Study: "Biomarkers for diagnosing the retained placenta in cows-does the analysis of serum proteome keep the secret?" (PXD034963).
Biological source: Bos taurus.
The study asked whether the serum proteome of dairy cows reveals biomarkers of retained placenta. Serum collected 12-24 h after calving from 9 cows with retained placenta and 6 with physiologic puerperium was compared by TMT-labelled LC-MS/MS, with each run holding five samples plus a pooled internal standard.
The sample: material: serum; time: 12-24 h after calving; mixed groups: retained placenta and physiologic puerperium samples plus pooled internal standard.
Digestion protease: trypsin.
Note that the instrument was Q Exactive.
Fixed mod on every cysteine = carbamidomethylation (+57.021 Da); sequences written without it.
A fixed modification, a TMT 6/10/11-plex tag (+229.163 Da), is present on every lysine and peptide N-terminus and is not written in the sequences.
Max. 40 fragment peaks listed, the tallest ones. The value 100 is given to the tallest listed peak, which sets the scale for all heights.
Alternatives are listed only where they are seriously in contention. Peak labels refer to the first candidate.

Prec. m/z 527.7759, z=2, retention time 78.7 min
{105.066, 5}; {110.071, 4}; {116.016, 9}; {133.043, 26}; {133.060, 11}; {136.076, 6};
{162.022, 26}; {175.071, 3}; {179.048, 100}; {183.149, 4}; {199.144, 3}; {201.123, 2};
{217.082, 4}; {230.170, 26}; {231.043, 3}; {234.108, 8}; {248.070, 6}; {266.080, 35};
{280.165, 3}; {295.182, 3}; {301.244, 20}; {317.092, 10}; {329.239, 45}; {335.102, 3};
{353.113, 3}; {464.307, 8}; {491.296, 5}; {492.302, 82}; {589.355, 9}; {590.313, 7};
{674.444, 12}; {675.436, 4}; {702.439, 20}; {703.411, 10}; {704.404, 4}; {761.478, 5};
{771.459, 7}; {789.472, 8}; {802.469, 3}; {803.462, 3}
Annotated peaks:
mz,ion
179.048,y1
266.080,y2
353.113,y3
329.239,b1
492.302,b2
589.355,b3
702.439,b4
789.472,b5
248.070,y2-H2O
335.102,y3-H2O
771.459,b5-H2O
301.244,a1
464.307,a2
674.444,a4
761.478,a5
175.071,int SS
201.123,int LS
133.043,C(cam) immonium
136.076,Y immonium
230.170,tag ion
What it could be:
  VYPLSSC (99%)
Modified residues: only the fixed ones | Formula: C44[13C]4H76N9[15N]O14S | Matched intensity: 77% | Source protein: Ig-like domain-containing protein (A0A3Q1M3L6) | Protein positions: 34-40 | Species: Bos taurus | Observed mass: 1053.537 Da | Stretches of unproven order: none